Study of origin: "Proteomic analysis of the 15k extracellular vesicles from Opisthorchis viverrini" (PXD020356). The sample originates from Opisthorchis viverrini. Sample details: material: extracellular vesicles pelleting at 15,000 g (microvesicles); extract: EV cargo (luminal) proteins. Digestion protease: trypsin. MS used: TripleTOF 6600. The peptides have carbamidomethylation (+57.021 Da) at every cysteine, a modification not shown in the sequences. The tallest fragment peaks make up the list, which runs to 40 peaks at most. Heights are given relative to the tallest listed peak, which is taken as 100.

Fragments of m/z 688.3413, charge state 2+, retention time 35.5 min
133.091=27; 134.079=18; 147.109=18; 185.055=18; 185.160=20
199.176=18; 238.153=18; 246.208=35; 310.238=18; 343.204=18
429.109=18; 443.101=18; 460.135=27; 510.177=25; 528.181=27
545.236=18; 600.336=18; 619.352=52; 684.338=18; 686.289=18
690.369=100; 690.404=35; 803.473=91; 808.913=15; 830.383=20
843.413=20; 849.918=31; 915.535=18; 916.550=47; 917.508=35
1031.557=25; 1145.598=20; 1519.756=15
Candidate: DDNDILAELMVK
Assignment confidence: 90%
Share of listed intensity explained: 27%; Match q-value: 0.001; Protein match: Peptidase M60 domain-containing protein (X801_01847, A0A1S8X6G5); Protein positions: 322-333
Identified fragments: b4-NH3 (443.101), b4 (460.135), y5 (619.352), b6 (686.289), y7 (803.473), y8 (916.550)